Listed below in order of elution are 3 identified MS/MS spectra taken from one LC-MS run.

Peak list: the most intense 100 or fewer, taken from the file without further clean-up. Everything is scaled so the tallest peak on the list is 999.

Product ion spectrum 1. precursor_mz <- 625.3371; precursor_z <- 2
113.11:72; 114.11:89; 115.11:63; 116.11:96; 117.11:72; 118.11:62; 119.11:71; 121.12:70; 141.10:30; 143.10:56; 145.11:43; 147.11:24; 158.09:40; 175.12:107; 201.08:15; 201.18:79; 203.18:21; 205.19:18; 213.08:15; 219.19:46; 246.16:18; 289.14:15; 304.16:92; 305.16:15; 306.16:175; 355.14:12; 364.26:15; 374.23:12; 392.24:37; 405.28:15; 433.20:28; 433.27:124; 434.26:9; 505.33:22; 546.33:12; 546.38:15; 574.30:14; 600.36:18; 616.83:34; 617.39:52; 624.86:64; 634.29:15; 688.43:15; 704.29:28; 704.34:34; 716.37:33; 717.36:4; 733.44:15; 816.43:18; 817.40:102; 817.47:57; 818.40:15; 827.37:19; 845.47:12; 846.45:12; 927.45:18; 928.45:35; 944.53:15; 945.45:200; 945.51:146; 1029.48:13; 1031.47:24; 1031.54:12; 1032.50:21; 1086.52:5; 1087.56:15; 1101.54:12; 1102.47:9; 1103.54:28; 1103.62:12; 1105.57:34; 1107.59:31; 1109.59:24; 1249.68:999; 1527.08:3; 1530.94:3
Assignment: (+304.21)-QLAAEEER (prob. 99%)
Explained intensity: 58% | Taxon: Homo sapiens | Precursor neutral mass: 1248.660 Da
Peaks accounted for: 113.11 (reporter), 114.11 (reporter), 115.11 (reporter), 116.11 (reporter), 117.11 (reporter), 118.11 (reporter), 119.11 (reporter), 121.12 (reporter), 158.09 (y1-NH3), 175.12 (y1), 304.16 (y2), 405.28 (a1), 433.20 (y3), 433.27 (b1), 600.36 (b3-NH3), 616.83 (prec-NH3(2+)), 617.39 (b3), 688.43 (b4), 817.40 (y7), 817.47 (b5), 818.40 (y7 13C), 1249.68 (prec)

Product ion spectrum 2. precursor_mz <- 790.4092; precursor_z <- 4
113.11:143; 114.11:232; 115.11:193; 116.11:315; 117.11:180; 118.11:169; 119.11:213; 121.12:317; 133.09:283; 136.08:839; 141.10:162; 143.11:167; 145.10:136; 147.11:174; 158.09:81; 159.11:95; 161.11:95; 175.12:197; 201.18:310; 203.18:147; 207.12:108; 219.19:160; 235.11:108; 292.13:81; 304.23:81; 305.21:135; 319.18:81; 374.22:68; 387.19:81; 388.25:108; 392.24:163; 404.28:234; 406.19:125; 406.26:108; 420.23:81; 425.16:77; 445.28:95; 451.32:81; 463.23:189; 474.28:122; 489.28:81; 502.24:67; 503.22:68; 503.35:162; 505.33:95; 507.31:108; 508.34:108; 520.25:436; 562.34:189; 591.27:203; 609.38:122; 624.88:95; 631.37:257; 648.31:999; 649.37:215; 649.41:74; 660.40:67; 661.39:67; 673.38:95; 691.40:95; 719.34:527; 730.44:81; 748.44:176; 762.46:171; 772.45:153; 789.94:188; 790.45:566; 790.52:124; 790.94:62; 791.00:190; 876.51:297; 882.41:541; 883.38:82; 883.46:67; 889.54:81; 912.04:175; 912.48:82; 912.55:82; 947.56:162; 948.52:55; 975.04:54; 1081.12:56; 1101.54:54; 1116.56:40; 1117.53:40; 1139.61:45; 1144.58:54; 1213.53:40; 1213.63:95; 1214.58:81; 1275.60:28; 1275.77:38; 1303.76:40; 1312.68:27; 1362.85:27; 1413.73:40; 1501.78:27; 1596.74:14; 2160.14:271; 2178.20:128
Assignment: (+304.21)-SLGSVQAPSYGARPVSSAASVYAGAGGSGSR (prob. 90%)
Explained intensity: 49% | Taxon: Homo sapiens | Precursor neutral mass: 3157.608 Da
Peaks accounted for: 113.11 (reporter), 114.11 (reporter), 115.11 (reporter), 116.11 (reporter), 117.11 (reporter), 118.11 (reporter), 119.11 (reporter), 121.12 (reporter), 136.08 (immonium Y), 175.12 (y1), 235.11 (internal-YA), 392.24 (b1), 463.23 (y5), 502.24 (y6-H2O), 503.22 (y6-NH3), 505.33 (b2), 520.25 (y6), 631.37 (b4-H2O), 648.31 (y8), 649.37 (b4), 719.34 (y9), 730.44 (b5-H2O), 748.44 (b5), 876.51 (b6), 882.41 (y10), 947.56 (b7), 975.04 (b17(2+)), 2160.14 (b20-H2O)

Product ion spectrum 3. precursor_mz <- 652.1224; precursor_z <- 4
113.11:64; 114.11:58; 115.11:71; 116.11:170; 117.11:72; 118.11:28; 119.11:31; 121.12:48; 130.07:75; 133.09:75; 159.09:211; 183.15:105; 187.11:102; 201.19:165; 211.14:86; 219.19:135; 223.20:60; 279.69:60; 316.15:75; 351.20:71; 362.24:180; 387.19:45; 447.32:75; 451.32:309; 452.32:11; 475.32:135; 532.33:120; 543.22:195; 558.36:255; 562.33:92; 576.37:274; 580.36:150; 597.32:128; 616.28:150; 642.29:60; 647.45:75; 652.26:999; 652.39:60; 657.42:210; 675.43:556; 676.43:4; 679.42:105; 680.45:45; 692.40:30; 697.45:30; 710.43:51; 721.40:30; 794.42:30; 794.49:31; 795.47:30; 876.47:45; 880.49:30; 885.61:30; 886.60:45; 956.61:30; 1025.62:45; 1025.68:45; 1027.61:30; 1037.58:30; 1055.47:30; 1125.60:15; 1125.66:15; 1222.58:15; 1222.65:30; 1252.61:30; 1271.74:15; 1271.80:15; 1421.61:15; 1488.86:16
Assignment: (+304.21)-GLTVPIASIDIPSGWDVEK(+304.21) (prob. 99%)
Explained intensity: 48% | Taxon: Homo sapiens | Precursor neutral mass: 2604.460 Da
Peaks accounted for: 113.11 (reporter), 114.11 (reporter), 115.11 (reporter), 116.11 (reporter), 117.11 (reporter), 118.11 (reporter), 119.11 (reporter), 121.12 (reporter), 183.15 (internal-PI-CO), 211.14 (internal-PI), 316.15 (internal-SID), 387.19 (internal-ASID), 447.32 (a2), 451.32 (y1), 452.32 (y1 13C), 475.32 (b2), 543.22 (internal-PSGWD), 558.36 (b3-H2O), 576.37 (b3), 580.36 (y2), 597.32 (internal-PIASID), 657.42 (b4-H2O), 675.43 (b4), 676.43 (b4 13C), 956.61 (b7), 1025.62 (b8-H2O), 1271.74 (b10)

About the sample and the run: Derived from Homo sapiens. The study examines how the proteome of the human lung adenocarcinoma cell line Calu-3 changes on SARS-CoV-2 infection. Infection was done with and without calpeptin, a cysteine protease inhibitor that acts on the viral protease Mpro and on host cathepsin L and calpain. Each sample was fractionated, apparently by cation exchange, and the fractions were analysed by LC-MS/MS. Sample details: strain: Calu-3; material: cells. Protease for the digest: trypsin. Instrument used: TripleTOF 5600.